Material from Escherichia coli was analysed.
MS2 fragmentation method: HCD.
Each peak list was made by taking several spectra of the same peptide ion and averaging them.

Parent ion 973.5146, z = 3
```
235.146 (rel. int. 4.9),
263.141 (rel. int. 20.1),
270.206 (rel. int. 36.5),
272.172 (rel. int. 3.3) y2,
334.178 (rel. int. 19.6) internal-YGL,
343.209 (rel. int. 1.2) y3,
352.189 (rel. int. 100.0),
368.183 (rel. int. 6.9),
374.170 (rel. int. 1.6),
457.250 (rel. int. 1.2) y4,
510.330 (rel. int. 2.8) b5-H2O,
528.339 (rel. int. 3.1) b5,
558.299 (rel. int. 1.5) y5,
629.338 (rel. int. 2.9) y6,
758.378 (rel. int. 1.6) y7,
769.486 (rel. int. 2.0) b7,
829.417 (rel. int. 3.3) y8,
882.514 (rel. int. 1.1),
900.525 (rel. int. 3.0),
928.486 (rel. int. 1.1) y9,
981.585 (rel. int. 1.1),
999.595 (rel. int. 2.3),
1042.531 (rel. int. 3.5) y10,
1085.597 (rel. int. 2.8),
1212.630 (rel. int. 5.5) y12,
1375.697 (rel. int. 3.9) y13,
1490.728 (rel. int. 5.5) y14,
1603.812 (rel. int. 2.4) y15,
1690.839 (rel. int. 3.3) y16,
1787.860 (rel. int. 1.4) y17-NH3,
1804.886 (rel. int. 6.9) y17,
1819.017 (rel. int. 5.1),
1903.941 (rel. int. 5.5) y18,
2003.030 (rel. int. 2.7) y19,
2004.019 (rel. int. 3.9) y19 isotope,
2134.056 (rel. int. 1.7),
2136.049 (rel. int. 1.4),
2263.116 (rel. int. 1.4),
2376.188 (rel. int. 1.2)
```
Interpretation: IITTVLQM[+15.9949]VVNSIDYGLNVAEATNAPR
Probability: 0.99
Elemental formula: C127H212N34O42S
Cleavages seen: 19 of 26
Protein: Glutathione hydrolase proenzyme (ggt, P18956)
Location: 487-513
Residues whose order the peaks leave open: I1-V5, L6-Q7, G16-L17, P26-R27